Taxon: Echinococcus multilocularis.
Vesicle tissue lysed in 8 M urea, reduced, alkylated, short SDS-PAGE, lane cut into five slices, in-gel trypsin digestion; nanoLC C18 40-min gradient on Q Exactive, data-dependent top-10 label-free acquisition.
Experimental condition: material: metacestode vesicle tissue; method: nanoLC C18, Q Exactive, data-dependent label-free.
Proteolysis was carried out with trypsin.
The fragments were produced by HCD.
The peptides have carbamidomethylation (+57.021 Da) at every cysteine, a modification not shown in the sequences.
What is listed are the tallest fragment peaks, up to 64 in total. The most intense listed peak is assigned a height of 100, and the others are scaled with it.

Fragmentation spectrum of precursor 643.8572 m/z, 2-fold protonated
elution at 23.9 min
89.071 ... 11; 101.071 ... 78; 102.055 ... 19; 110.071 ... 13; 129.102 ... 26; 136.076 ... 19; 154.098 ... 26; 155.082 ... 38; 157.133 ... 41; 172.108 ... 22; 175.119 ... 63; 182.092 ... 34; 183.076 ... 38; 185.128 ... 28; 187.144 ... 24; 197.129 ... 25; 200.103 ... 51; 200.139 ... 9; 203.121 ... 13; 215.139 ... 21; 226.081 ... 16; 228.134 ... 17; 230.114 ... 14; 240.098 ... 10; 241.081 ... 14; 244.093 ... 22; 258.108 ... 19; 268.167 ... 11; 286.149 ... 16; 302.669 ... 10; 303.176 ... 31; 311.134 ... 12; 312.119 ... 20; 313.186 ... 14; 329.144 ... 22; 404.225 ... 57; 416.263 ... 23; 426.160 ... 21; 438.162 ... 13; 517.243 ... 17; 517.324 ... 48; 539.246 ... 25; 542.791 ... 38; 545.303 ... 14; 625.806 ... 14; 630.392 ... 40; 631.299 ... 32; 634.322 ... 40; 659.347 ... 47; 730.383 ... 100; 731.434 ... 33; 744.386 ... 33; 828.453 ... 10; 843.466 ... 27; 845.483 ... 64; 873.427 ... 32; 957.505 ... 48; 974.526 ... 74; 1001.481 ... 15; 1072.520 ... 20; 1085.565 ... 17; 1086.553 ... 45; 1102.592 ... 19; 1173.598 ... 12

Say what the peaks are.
[(101.071, "Imm-Q"), (102.055, "Imm-E"), (157.133, "a2+"), (175.119, "y1+"), (185.128, "b2+"), (286.149, "y2-NH3+"), (303.176, "y2+"), (311.134, "internal AQE-H2O"), (313.186, "b3+"), (329.144, "internal AQE"), (404.225, "y3+"), (539.246, "b5-NH3+"), (542.791, "y9-H2O++"), (630.392, "y5+"), (731.434, "y6+"), (828.453, "y7-NH3+"), (845.483, "y7+"), (957.505, "y8-NH3+"), (974.526, "y8+"), (1085.565, "y9-NH3+"), (1102.592, "y9+")]

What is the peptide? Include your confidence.
  LAQENTLLTQR [99%]
Apparently also in the isolation window: ITAQEINPNMR, 2+, precursor 643.83. Ions: b2+ 215.139, y5+ 631.299, y6+ 744.386, y7+ 873.427, y8+ 1001.481, y9+ 1072.520